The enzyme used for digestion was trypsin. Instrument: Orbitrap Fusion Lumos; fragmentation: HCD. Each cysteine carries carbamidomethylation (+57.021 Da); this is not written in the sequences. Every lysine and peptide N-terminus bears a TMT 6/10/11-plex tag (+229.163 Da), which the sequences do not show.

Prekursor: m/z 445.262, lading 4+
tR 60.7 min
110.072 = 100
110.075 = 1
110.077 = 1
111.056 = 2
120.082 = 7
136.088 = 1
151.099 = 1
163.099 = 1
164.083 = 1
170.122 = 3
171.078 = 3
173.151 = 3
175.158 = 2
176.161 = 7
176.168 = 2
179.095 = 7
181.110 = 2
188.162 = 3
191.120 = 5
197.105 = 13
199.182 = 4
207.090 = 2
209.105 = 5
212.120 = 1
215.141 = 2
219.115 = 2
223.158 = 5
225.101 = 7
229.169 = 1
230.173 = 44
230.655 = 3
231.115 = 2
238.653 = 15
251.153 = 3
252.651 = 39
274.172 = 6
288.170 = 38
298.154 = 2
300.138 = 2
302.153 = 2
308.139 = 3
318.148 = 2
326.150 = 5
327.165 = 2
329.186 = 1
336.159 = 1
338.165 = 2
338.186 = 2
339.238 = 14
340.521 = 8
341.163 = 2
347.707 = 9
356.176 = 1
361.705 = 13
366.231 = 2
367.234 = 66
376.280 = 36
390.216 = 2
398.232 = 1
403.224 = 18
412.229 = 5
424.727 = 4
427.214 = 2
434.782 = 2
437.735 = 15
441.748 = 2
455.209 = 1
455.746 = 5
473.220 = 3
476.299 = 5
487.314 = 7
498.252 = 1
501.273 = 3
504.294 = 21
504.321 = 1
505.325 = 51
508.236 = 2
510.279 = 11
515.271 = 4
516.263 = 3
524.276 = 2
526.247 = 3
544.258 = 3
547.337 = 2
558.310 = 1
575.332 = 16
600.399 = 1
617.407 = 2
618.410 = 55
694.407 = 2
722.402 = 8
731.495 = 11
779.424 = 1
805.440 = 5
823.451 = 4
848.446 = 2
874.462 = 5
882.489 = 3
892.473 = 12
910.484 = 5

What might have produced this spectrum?
HHAFTSHILEK (99%)

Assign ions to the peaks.
110.072 imm H; 120.082 imm F; 181.110 int HA-CO; 191.120 int AF-CO; 197.105 int SH-CO; 207.090 int SH-H2O; 209.105 int HA; 219.115 int AF; 223.158 int HI-CO; 225.101 int SH; 230.173 cleaved tag; 251.153 int HI; 252.651 b2^2; 288.170 b3^2; 308.139 int TSH-H2O; 318.148 int FTS-H2O; 326.150 int TSH; 336.159 int FTS; 338.186 int SHI; 339.238 a1; 356.176 int HAF; 361.705 b4^2; 367.234 b1; 376.280 y1; 403.224 b5-H2O^2; 412.229 b5^2; 434.782 y5^2; 455.746 b6^2; 473.220 int FTSH; 476.299 a2; 487.314 y2-H2O; 504.294 b2; 505.325 y2; 515.271 b7-H2O^2; 524.276 b7^2; 547.337 a3; 575.332 b3; 600.399 y3-H2O; 618.410 y3; 694.407 a4; 722.402 b4; 731.495 y4; 805.440 b5-H2O; 823.451 b5; 882.489 a6; 892.473 b6-H2O; 910.484 b6

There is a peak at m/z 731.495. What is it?
The peak at m/z 731.495 is assigned to y4, which represents the last 4 residues (ILEK), charge 1+.

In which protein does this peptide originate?
Large ribosomal subunit protein bL35 (rpmI, B8FZK1), residues 25 to 35.

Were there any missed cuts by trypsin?
Count: 0.

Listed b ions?
b1, b2, b3, b4, b5, b6 and b7.